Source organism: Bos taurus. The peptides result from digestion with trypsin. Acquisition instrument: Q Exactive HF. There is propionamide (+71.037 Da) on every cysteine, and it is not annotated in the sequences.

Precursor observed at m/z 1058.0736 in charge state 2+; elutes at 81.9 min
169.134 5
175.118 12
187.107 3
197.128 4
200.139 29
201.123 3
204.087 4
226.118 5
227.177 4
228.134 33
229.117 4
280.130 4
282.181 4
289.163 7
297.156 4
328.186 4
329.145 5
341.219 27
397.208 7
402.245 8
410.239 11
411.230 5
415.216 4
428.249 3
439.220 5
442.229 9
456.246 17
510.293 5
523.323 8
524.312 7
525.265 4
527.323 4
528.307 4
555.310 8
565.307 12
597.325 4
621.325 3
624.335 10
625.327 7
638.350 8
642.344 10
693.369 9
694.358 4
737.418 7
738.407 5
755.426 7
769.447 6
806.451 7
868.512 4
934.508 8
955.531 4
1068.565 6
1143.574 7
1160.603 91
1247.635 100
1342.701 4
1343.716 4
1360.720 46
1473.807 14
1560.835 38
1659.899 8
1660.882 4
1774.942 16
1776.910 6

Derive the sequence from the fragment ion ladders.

For precursor m/z 1058.0736 and charge 2+: neutral mass 2114.133 Da.

Reading the y ions from the C-terminus, with water plus a proton (19.018) as the start:
y1 175.118: +156.100 = R
y2 289.163: +114.045 = N
y3 402.245: +113.082 = L/I
y4 565.307: +163.062 = Y
y5 693.369: +128.062 = Q
y6 806.451: +113.082 = L/I
y7 934.508: +128.057 = Q
y9 1160.603: +226.095 = a mass that would fit E + P
y10 1247.635: +87.032 = S
y11 1360.720: +113.085 = L/I
y12 1473.807: +113.087 = L/I
y13 1560.835: +87.028 = S
y14 1659.899: +99.064 = V
y15 1774.942: +115.043 = D
From the final y ion to the full peptide (MH+): 340.20 = unidentified residues

Reading from the N-terminal end, the b series starts at a proton (1.007):
b2 228.134: +227.127 = a mass that would fit A + R, or L/I + N, or Q + V
b3 341.219: +113.085 = L/I
b4 456.246: +115.027 = D
b5 555.310: +99.064 = V
b6 642.344: +87.034 = S
b7 755.426: +113.082 = L/I
b8 868.512: +113.086 = L/I
b9 955.531: +87.019 = S

Putting the steps together: [gap 227.127]LDVSLLS[gap 226.095]QLQYLNR. This is not a full sequence. L = Leu or Ile.

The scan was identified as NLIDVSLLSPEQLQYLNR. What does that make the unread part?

227.127 Da is NL, whose residues add up to 227.127.
226.095 Da is PE, whose residues add up to 226.095.
Total: 2114.137 Da calculated, 2114.133 Da from the precursor.

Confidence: firm, 99%
Fragment ions:
| m/z | ion |
|---|---|
| 175.118 | y1 |
| 289.163 | y2 |
| 402.245 | y3 |
| 565.307 | y4 |
| 693.369 | y5 |
| 806.451 | y6 |
| 934.508 | y7 |
| 1160.603 | y9 |
| 1247.635 | y10 |
| 1360.720 | y11 |
| 1473.807 | y12 |
| 1560.835 | y13 |
| 1659.899 | y14 |
| 1774.942 | y15 |
| 228.134 | b2 |
| 341.219 | b3 |
| 456.246 | b4 |
| 555.310 | b5 |
| 642.344 | b6 |
| 755.426 | b7 |
| 868.512 | b8 |
| 955.531 | b9 |
| 1143.574 | y9-NH3 |
| 1342.701 | y11-H2O |
| 439.220 | b4-NH3 |
| 624.335 | b6-H2O |
| 625.327 | b6-NH3 |
| 738.407 | b7-NH3 |
| 200.139 | a2 |
| 428.249 | a4 |
| 187.107 | VS internal |
| 201.123 | SL internal |
| 227.177 | LI internal |
| 229.117 | ID internal |
| 328.186 | IDV internal |
| 415.216 | IDVS internal |
| 1343.716 | y11-H2O iso1 |